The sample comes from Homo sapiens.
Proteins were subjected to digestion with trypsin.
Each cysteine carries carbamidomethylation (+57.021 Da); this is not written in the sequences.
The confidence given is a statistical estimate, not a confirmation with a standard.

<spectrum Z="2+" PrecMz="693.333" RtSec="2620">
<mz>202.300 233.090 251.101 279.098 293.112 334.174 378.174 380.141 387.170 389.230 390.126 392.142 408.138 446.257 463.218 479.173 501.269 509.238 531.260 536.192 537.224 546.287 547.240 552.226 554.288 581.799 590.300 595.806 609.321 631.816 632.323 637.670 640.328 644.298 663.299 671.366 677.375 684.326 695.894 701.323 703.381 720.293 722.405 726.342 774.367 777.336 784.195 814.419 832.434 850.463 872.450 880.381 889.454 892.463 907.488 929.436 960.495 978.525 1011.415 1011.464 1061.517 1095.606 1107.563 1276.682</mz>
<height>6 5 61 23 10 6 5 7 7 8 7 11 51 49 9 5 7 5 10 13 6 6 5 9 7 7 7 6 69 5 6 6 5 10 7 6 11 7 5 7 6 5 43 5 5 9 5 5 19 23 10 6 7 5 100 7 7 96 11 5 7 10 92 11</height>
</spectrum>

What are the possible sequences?
1) DYEAGQLYGLEK (99%)

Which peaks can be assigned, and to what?
  251.101 a2+
  279.098 b2+
  293.112 internal YE
  334.174 internal LYG
  380.141 a3+
  390.126 b3-H2O+
  408.138 b3+
  446.257 y4+
  463.218 internal YGLE
  479.173 b4+
  536.192 b5+
  554.288 y10++
  609.321 y5+
  684.326 precursor-H2O++
  722.405 y6+
  777.336 b7+
  850.463 y7+
  907.488 y8+
  978.525 y9+
  1107.563 y10+

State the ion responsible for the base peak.
It is y8+ at m/z 907.488: the last 8 residues (GQLYGLEK), charge 1+.

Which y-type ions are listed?
y4, y5, y6, y7, y8, y9 and y10.